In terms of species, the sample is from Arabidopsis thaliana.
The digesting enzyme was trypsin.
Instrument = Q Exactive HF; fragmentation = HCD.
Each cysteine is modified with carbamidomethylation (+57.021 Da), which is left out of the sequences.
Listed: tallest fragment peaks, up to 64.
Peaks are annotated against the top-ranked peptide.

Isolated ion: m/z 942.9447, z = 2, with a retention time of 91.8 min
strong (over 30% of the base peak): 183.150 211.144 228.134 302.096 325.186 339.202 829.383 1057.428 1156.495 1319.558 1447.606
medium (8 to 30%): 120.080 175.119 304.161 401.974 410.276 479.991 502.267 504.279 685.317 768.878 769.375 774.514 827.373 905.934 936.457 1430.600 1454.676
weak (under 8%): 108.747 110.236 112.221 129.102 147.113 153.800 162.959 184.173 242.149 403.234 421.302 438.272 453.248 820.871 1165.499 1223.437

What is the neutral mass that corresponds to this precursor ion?
1883.875 Da, where the mass equals 2 times (m/z − 1.00728).

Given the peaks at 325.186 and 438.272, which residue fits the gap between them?
Observed difference: 113.086. Matching residue: leucine or isoleucine (L/I). Residue mass: 113.084.

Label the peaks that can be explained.
175.119: y_1+, 304.161: y_2+, 403.234: y_3+, 504.279: y_4+, 827.373: y_6+, 1057.428: y_8+, 1156.495: y_9+, 1319.558: y_10+, 1447.606: y_11+, 829.383: y_13++, 228.134: b_2+, 325.186: b_3+, 438.272: b_4+, 1430.600: y_11-NH3+, 820.871: y_13-NH3++, 410.276: a_4+, 183.150: internal PL-CO, 211.144: internal PL, 242.149: internal LQ, 339.202: internal PLQ, 453.248: internal NPLQ, 502.267: internal PLQY

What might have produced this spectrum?
INPLQYVDDCYTVER (99%)

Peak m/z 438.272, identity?
m/z 438.272 is due to b_4+, that is, the first 4 residues (INPL), charge 1+.

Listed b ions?
b2, b3 and b4.

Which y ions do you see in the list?
y1, y2, y3, y4, y6, y8, y9, y10, y11 and y13.

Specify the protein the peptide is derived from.
SWIM-type domain-containing protein (C24_LOCUS3990, A0A5S9WQD1), residues 736 to 750; number of other genes with the same peptide: 2.